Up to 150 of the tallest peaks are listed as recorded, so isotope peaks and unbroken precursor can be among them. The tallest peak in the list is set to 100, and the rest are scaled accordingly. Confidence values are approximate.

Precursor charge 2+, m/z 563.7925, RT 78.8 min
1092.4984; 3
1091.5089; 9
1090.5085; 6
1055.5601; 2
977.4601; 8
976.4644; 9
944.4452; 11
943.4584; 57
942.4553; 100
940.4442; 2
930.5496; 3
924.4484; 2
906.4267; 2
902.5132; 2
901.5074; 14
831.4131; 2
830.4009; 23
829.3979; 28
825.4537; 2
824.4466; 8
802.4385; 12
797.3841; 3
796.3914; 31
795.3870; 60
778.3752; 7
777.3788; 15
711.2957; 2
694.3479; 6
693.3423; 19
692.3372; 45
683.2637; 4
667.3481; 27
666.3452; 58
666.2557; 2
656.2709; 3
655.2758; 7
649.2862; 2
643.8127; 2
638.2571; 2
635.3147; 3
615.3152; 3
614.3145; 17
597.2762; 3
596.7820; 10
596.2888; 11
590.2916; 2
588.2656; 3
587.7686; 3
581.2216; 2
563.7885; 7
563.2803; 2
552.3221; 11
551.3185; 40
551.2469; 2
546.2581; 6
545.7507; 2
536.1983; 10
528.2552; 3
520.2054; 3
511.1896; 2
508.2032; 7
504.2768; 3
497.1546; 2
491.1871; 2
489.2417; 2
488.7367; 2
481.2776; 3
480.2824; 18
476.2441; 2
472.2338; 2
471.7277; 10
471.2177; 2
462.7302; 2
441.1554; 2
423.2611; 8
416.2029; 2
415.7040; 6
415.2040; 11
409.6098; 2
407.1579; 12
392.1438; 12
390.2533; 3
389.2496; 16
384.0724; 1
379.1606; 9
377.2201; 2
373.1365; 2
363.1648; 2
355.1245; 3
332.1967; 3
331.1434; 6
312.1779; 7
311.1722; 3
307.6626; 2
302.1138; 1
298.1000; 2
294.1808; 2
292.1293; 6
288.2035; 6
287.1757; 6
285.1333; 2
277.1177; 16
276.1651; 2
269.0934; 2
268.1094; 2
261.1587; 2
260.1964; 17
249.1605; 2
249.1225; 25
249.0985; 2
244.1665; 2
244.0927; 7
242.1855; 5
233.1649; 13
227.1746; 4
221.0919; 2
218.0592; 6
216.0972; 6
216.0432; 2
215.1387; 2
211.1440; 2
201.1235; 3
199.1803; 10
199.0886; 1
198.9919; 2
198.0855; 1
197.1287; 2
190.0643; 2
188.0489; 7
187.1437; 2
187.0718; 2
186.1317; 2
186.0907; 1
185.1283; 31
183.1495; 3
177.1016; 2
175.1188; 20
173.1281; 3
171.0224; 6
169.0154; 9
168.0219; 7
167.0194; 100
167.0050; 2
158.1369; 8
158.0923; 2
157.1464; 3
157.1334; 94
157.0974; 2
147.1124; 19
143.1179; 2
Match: ALFEDAGYLK
Assignment confidence: firm
Intensity explained: 52%
Residues the ladder does not order: A1-L2
Ion assignments:
ion	m/z
y1	147.1124
a2	157.1334
a2 iso1	158.1369
b2	185.1283
b2 iso1	186.1317
int. DA	187.0718
int. GY	221.0919
int. LF-CO	233.1649
y2-H2O	242.1855
int. DAG	244.0927
int. FE-CO	249.1225
y2	260.1964
int. LF	261.1587
y5^2+	276.1651
int. FE	277.1177
int. AGY	292.1293
b3	332.1967
int. EDAG	373.1365
int. FED	392.1438
int. DAGY	407.1579
y3	423.2611
y8-H2O^2+	462.7302
y8^2+	471.7277
y8^2+ iso1	472.2338
y4	480.2824
y5	551.3185
y5 iso1	552.3221
p^2+	563.7885
y6	666.3452
y6 iso1	667.3481
y7-H2O	777.3788
y7-H2O iso1	778.3752
y7	795.3870
y7 iso1	796.3914
y8-H2O	924.4484
y8	942.4553
y8 iso1	943.4584

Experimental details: The sample analysed here came from Rattus norvegicus. Sample details: material: beta cell line (insulinoma cells); extract: anti-FLAG co-immunoprecipitate, on-bead tryptic digest. Cleaved with trypsin. Fragment spectra were generated by HCD and measured on Q Exactive.